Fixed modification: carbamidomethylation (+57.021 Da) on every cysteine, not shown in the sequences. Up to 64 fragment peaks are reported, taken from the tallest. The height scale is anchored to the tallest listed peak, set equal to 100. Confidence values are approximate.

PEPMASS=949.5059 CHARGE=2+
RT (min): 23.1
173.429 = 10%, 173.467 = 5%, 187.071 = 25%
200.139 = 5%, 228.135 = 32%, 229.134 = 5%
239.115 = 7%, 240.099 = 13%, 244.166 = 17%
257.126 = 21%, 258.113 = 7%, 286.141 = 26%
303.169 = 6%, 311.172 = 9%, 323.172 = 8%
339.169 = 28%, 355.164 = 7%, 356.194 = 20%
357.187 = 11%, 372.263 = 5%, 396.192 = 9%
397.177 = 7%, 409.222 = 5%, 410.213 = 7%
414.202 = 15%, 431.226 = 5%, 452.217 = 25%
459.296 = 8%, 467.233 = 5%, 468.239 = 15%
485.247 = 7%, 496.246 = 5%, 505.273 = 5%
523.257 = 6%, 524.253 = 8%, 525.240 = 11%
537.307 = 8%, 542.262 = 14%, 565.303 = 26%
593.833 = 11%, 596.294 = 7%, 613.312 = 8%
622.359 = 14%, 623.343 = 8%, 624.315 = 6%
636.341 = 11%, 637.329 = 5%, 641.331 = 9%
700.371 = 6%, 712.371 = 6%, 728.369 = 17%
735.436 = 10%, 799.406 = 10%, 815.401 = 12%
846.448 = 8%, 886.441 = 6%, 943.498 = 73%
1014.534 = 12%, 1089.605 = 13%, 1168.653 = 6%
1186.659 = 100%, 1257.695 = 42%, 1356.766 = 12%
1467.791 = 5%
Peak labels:
| m/z | ion |
|---|---|
| 244.166 | y_2 +PK |
| 372.263 | y_3 +K |
| 459.296 | y_4 +S |
| 622.359 | y_5 +Y |
| 1089.605 | y_9 |
| 1186.659 | y_10 +P |
| 593.833 | y_10(2+) |
| 1257.695 | y_11 +A |
| 1356.766 | y_12 +V |
| 187.071 | b_2 +GE |
| 286.141 | b_3 +V |
| 414.202 | b_4 +Q |
| 542.262 | b_5 +Q |
| 641.331 | b_6 +V |
| 712.371 | b_7 +A |
| 1168.653 | y_10-18 |
| 1467.791 | y_13-17 |
| 396.192 | b_4-18 |
| 397.177 | b_4-17 |
| 524.253 | b_5-18 |
| 525.240 | b_5-17 |
| 200.139 | internal VQ-28 |
| 228.135 | internal VQ |
| 229.134 | internal QQ-28 |
| 240.099 | internal QE-18 |
| 257.126 | internal QQ |
| 258.113 | internal QE |
| 323.172 | internal PPQ |
| 355.164 | internal PQE |
| 356.194 | internal VQQ |
| 452.217 | internal PPQE |
| 565.303 | internal PPQEI |
| 728.369 | internal PPQEIY |
Call: GEVQQVAPPQEIYSKPK (high)
Explained intensity: 63% | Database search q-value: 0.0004 | Organism: Fusobacterium nucleatum | Observed mass: 1896.997 Da | Order not fixed by the main ion series: G1-E2, P9-I12, P16-K17

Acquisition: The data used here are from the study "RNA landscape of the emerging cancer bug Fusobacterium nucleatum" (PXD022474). The sample originates from Fusobacterium nucleatum subsp. nucleatum ATCC 23726. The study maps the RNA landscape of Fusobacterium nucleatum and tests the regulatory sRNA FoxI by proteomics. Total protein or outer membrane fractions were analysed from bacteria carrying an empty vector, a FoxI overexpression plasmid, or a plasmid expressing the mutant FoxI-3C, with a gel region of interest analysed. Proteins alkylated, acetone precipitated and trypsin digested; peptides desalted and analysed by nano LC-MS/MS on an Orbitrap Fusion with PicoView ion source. The digesting enzyme was trypsin. Instrument: Orbitrap Fusion (fragmentation by HCD).